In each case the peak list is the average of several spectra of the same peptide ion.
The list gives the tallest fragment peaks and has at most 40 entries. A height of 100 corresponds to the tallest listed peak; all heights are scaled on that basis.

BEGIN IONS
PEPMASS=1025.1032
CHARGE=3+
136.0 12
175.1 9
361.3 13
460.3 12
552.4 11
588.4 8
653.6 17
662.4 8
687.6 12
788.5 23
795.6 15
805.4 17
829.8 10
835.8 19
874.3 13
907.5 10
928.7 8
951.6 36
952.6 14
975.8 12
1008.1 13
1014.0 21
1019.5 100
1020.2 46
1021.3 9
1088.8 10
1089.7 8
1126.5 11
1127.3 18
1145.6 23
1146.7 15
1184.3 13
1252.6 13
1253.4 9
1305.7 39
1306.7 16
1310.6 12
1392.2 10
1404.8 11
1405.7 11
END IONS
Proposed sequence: QYYDHDTNSC[Carbamidomethyl]AEGQVC[Carbamidomethyl]GHYTQVVWR
Confidence: confident
Next best: none
Theoretical neutral mass: 3072.2879 Da; Backbone bonds with an ion: 15 of 24
Peak labels:
1305.7,y10+
951.6,y7+
788.5,y6+
1145.6,y9+
835.8,y21+++ or b14++
653.6,y10++
805.4,b6-NH3+
1306.7,y10+ isotope
795.6,y13++
1146.7,y9+ isotope
952.6,y7+ isotope
1184.3,y20++
361.3,y2+
1252.6,y21++
687.6,y5+
975.8,y16++
460.3,y3+
552.4,b4-H2O+
1404.8,y11+
1405.7,y11+ isotope
1126.5,y19++
1088.8,y8+
175.1,y1+
1089.7,y8+ isotope

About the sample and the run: The analysed material came from Zea mays. MS2 fragmentation method: HCD. Low-resolution MS/MS; allow 0.5 m/z on fragment masses.